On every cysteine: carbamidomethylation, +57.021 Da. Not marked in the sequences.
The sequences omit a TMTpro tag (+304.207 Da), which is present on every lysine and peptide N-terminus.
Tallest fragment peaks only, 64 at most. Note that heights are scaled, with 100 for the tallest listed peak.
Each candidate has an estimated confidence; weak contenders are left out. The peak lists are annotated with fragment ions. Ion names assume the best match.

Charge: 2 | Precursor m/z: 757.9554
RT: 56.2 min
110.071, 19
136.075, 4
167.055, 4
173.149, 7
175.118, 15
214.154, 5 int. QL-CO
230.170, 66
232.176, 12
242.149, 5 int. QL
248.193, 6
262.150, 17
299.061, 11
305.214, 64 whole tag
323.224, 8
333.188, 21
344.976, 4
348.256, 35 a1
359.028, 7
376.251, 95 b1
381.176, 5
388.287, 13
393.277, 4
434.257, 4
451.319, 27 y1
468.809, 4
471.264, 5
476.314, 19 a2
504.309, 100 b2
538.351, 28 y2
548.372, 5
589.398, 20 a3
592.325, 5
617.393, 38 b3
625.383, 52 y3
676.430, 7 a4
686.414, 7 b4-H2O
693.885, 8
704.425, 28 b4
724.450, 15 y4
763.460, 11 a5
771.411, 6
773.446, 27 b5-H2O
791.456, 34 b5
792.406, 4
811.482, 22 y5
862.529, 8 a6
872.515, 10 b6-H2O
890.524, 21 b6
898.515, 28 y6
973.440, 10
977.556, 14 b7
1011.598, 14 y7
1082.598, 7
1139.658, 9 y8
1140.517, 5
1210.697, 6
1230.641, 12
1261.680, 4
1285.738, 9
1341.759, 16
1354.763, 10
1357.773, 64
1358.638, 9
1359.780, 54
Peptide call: AQLSSVSSK (confident)
Mods: only the fixed ones
Calculated mass: 1513.8961 Da
Error: +0.1 ppm
Cleavages seen: 8 of 8
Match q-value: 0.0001
Residues the ladder does not order: none

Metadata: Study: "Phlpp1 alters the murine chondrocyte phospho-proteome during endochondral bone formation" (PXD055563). In terms of species, the sample is from Mus musculus. Experimental condition: material: chondrocytes; extract: total protein (unenriched); fraction: 11. The enzyme used for digestion was trypsin. Instrument of acquisition: Orbitrap Fusion Lumos.